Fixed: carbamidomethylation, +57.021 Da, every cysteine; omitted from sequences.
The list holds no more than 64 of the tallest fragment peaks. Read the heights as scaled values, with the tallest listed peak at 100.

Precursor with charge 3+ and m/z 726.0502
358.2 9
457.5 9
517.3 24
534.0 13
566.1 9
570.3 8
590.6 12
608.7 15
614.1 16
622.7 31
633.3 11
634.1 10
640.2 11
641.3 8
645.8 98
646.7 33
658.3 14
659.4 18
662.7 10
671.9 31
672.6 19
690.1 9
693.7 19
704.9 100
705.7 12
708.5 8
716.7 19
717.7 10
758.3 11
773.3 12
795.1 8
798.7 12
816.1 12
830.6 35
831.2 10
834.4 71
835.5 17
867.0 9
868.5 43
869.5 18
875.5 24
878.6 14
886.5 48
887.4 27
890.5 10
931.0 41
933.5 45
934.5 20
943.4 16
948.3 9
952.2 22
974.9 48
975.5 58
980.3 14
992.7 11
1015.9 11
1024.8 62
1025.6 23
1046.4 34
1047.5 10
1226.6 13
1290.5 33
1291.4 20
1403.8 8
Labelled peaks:
- 517.3: y5
- 566.1: b10++
- 570.3: b5-H2O
- 622.7: b11++
- 645.8: y12++
- 671.9: b12++
- 773.3: b7 or b14++
- 795.1: y15++
- 830.6: b15++
- 834.4: y8
- 835.5: y8 isotope
- 868.5: b8-H2O
- 869.5: b8-H2O isotope
- 886.5: b8
- 887.4: b8 isotope
- 931.0: b17++
- 933.5: y9
- 934.5: y9 isotope
- 974.9: y18++
- 980.3: b18++
- 1024.8: y19++
- 1046.4: y10
- 1047.5: y10 isotope
- 1226.6: b11-NH3
- 1290.5: y12
- 1291.4: y12 isotope
- 1403.8: y13
Interpretation: KVAECGKIPM(ox)IVTTDAEVAK (99%)
Elemental formula: C93H162N24O31S2
Calculated mass: 2175.1279 Da
Intensity explained: 57%
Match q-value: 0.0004
Neutral mass: 2175.129 Da

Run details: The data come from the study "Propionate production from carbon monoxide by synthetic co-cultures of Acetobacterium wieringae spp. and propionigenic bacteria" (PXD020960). Organisms in this study: Acetobacterium wieringae and Anaerotignum neopropionicum DSM 3847. Sample details: strain: Acetobacterium wieringae strain JM + Anaerotignum neopropionicum DSM 3847; material: cell pellet; treatment: carbon monoxide with 20 mM acetate; medium: basal medium with 1 mM formate, 0.1 g/L yeast extract, 20 mM acetate, CO/N2/CO2 (50:30:20) headspace; time: day 4; extract: SDS lysate, in-gel trypsin digest; fraction: gel slice 2. Protease for the digest: trypsin. Instrument and fragmentation method: LTQ Orbitrap, CID. Fragment m/z values are accurate only to about 0.5.